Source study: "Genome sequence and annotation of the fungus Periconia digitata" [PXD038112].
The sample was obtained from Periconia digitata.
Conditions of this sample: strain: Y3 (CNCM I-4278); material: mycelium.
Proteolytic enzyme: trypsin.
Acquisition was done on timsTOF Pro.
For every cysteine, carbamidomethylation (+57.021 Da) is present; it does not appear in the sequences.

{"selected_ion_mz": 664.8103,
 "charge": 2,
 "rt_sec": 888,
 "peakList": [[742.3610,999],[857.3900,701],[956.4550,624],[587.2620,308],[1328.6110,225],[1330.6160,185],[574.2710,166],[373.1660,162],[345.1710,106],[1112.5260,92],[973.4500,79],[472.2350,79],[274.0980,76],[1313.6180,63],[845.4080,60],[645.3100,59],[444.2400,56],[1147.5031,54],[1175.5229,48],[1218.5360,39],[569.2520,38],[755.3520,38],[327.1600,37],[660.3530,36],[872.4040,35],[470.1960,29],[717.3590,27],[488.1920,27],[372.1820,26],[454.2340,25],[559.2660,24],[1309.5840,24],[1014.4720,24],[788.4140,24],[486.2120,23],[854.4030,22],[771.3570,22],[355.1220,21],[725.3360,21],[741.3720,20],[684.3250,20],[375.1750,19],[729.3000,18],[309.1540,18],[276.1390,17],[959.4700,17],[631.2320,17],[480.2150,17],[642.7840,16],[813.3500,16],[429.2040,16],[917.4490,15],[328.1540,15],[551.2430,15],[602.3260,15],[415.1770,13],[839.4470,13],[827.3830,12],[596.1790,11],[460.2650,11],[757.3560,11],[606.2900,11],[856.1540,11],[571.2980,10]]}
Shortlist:
#1 TDGVVDPAPACAR [99%]
Mods: only the fixed ones | Theoretical neutral mass: 1327.6190 Da | Precursor mass error: -9.8 ppm | Explained intensity: 73% | Backbone bonds with an ion: 7 of 12 | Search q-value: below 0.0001 | Protein match: amidase (PDIGIT_LOCUS7757, A0A9W4UGP9)
Fragment matches: 742.36 [y7+], 857.39 [y8+], 956.46 [y9+], 587.26 [b6+], 1328.61 [precursor+], 574.27 [y5+], 373.17 [b4+], 1112.53 [y11+], 472.24 [b5+], 274.10 [b3+], 645.31 [y6+], 444.24 [a5+], 569.25 [b6-H2O+], 755.35 [b8+], 454.23 [b5-H2O+], 559.27 [a6+], 725.34 [y7-NH3+], 684.33 [b7+], 429.20 [y8++]